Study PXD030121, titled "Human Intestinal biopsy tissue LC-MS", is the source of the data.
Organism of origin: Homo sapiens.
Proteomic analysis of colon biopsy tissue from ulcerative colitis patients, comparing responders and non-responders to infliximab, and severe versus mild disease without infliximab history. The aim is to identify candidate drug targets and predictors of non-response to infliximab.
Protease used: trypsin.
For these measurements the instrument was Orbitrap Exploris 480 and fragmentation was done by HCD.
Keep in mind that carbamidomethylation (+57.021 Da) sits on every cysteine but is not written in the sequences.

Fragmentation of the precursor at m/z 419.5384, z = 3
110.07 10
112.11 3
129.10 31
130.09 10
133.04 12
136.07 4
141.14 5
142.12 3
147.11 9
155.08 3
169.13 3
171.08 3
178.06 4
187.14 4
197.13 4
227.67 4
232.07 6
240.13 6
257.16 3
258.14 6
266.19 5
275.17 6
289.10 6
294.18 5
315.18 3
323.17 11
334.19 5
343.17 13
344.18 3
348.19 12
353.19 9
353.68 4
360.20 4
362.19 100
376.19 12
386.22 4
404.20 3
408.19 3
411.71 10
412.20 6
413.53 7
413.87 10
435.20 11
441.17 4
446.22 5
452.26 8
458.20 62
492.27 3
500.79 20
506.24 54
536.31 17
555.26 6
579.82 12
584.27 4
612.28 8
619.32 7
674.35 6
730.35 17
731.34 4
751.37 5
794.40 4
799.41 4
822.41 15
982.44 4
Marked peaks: {"y1": 147.11, "y2": 275.17, "y3": 435.20, "y4": 506.24, "y5": 619.32, "y7": 799.41, "b3": 343.17, "b4": 458.20, "b5": 555.26, "b7": 751.37, "b7^2+": 376.19, "b8": 822.41, "b8^2+": 411.71, "b9": 982.44, "y1-18": 129.10, "y1-17": 130.09, "y2-18": 257.16, "y2-17": 258.14, "b4-17": 441.17, "a3": 315.18, "p-18^3+": 413.53, "p-17^3+": 413.87, "internal PT(-18.01)I": 294.18, "imm C(cam)": 133.04}
Proposed peptides: {"RGEDPT(-18.01)IACQK": "90%"}
Mods: dehydration on T6 | Calculated monoisotopic mass: 1255.5979 Da | Precursor mass error: -3.6 ppm | Share of listed intensity explained: 48% | Bonds covered: 8 of 10 | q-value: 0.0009 | Source protein: N(4)-(beta-N-acetylglucosaminyl)-L-asparaginase (AGA, P20933) | Protein positions: 278-288 | Precursor neutral mass: 1255.593 Da